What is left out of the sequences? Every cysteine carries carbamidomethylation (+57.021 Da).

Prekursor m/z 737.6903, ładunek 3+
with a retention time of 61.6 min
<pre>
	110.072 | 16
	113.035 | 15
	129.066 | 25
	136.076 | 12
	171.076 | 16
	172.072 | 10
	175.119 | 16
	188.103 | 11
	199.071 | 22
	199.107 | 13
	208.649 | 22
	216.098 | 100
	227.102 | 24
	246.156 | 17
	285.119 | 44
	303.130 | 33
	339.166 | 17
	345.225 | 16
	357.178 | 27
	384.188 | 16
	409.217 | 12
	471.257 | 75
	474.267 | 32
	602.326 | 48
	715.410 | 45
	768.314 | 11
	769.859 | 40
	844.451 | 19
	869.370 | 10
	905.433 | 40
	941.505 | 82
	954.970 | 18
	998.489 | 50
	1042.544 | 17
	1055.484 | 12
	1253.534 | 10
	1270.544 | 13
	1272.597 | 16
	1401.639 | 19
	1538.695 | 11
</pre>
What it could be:
* TNSVSAIHEDDTPELQEVAR - firm
Elemental formula: C91H147N27O37 | Monoisotopic mass: 2210.0451 Da | Cleavages seen: 15 of 19 | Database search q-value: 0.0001
Annotation:
* 216.098 = b2
* 941.505 = y8
* 471.257 = y8(2+)
* 998.489 = y18(2+)
* 602.326 = y5
* 715.410 = y6
* 285.119 = b3-H2O
* 905.433 = y16(2+)
* 769.859 = y13(2+)
* 303.130 = b3
* 474.267 = y4
* 357.178 = int QEV
* 227.102 = int PE
* 199.071 = b2-NH3
* 1401.639 = y12
* 844.451 = y7
* 954.970 = y17(2+)
* 1042.544 = y9
* 246.156 = y2
* 339.166 = int QEV-H2O
* 345.225 = y3
* 110.072 = imm. H
* 384.188 = b4-H2O
* 175.119 = y1
* 1272.597 = y11
* 199.107 = int TP
* 1270.544 = b12
* 409.217 = int SAIH
* 188.103 = a2
* 1538.695 = y13
* 1253.534 = b12-NH3

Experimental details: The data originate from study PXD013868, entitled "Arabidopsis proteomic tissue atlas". Origin (species): Arabidopsis thaliana. Recorded for this sample: strain: Columbia-0; genotype: wild type. Proteolysis was carried out with trypsin. MS2 spectra: HCD, acquired on Q Exactive HF.